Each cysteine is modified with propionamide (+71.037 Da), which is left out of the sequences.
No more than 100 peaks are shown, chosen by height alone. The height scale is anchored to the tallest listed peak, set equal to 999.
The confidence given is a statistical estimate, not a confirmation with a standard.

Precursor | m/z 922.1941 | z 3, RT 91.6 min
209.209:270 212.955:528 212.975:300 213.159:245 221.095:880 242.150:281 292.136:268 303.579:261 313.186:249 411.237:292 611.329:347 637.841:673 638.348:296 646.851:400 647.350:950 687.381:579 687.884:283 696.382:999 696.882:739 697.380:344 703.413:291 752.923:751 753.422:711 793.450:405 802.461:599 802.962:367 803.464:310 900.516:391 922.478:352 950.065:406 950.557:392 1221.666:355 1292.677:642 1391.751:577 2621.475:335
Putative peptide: GLTISQLHQSGVAVLVLTVLSSVGLAAM
Probability correct: 90%
Alternatives: nothing close
Precursor mass error: +1.3 ppm; Share of listed intensity explained: 75%; From protein: Succinate dehydrogenase cytochrome b560 subunit, mitochondrial (SDHC, P35720); Neutral mass: 2763.560 Da
Explained peaks: 213.16 internal VL, 221.10 y2, 242.15 internal QL, 292.14 y3, 313.19 internal GLAA, 611.33 b12^2, 637.84 b13-18^2, 638.35 b13-18^2 13C, 646.85 b13^2, 687.38 b14-18^2, 687.88 b14-18^2 13C, 696.38 b14^2, 696.88 b14^2 13C, 697.38 b14^2 13C2, 752.92 b15^2, 753.42 b15^2 13C, 793.45 b16-18^2, 802.46 b16^2, 802.96 b16^2 13C, 803.46 b16^2 13C2, 900.52 b18-18^2, 950.07 b19-18^2, 1221.67 b12, 1292.68 b13, 1391.75 b14

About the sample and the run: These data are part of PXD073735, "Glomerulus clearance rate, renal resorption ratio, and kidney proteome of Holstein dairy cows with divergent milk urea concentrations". Source organism: Bos taurus. Conditions of this sample: strain: German Holstein; material: kidney cortex and medulla; medium: total mixed ration, 15% crude protein. Proteins were subjected to digestion with trypsin. The mass spectrometer was Q Exactive HF.